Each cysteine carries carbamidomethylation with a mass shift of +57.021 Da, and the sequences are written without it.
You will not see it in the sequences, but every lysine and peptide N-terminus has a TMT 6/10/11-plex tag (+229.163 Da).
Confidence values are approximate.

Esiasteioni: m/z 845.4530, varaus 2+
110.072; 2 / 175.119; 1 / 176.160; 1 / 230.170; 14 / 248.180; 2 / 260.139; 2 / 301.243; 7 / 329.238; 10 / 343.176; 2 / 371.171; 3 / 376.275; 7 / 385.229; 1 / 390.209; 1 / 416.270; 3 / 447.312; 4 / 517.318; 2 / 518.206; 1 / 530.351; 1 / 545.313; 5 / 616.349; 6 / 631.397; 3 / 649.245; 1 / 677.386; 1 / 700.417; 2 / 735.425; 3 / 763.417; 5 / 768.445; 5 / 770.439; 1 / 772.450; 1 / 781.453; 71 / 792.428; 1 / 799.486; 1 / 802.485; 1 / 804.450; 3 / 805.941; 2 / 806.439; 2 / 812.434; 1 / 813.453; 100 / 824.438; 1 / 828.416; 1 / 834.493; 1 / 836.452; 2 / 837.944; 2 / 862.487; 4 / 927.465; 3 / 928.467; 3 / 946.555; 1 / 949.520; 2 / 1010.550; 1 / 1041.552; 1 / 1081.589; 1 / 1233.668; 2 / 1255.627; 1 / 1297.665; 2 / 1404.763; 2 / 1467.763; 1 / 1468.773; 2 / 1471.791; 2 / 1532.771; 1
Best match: VSEAFVSM[Oxidation]M[Oxidation]AK - 99%
Monoisotopic mass: 1688.8883 Da
Precursor mass error: +1.9 ppm
Source protein: ABC transporter substrate-binding protein (DQK91_19555, A0A6P1ZEQ2)
Species: Oceanidesulfovibrio marinus
Measured neutral mass: 1688.891 Da
Order not shown by the fragments: none
Fragment matches: cleaved tag at 230.170, a1 at 301.243, b1 at 329.238, y1 at 376.275, b2 at 416.270, y2 at 447.312, a3 at 517.318, y3-CH4SO at 530.351, b3 at 545.313, b4 at 616.349, y4-CH4SO at 677.386, a5 at 735.425, b5 at 763.417, precursor-CH4SO 2+ at 813.453, y5 at 828.416, a6 at 834.493, precursor-H2O 2+ at 836.452, b6 at 862.487, b7 at 949.520, y7-CH4SO at 1010.550, y8-CH4SO at 1081.589, y10-CH4SO at 1297.665

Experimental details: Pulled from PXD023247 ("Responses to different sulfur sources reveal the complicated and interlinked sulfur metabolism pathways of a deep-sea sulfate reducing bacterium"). Taxonomy: Oceanidesulfovibrio marinus. Recorded for this sample: run type: fraction series; strain: CS1; material: cells. Digestion protease: trypsin. Precursors were fragmented using HCD; instrument: Q Exactive Plus.